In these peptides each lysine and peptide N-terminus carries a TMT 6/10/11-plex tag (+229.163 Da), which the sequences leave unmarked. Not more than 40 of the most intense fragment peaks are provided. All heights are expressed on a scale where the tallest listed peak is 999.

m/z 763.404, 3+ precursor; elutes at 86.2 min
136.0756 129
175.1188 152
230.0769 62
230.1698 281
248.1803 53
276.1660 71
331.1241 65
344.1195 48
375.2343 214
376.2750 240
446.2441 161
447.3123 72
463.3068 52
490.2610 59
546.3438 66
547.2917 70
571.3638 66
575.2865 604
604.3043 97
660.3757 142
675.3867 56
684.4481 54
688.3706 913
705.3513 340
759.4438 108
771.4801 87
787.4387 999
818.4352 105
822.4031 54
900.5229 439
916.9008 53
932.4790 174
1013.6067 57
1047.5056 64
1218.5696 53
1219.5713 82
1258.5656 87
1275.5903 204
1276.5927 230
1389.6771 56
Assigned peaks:
175.1188	y1 +R
276.1660	y2 +T
375.2343	y3 +V
490.2610	y4 +D
604.3043	y5 +N
705.3513	y6 +T
818.4352	y7 +I
932.4790	y8 +N
1047.5056	y9 +D
1218.5696	y11 +GN
1275.5903	y12 +G
446.2441	b2 +TD
575.2865	b3 +E
688.3706	b4 +I
787.4387	b5 +V
900.5229	b6 +L
1013.6067	b7 +I
1258.5656	y12-NH3
547.2917	a3
660.3757	a4
759.4438	a5
230.0769	internal ND
331.1241	internal TND
344.1195	internal NDN
230.1698	intact tag
1276.5927	y12 M+1
Potential peptides:
* TDEIVLIGGNDNITNDVTR: 0.99
Modified residues: only the fixed ones
Molecular formula: C93[13C]4H163N26[15N]O36
Backbone bonds with an ion: 16 of 18
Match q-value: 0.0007
From protein: Flotillin-2 (Flo2, O61492)

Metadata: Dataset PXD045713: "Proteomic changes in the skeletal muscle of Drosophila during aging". Species: Drosophila melanogaster. Proteins were digested with trypsin. MS2 spectra: HCD, acquired on Orbitrap Fusion.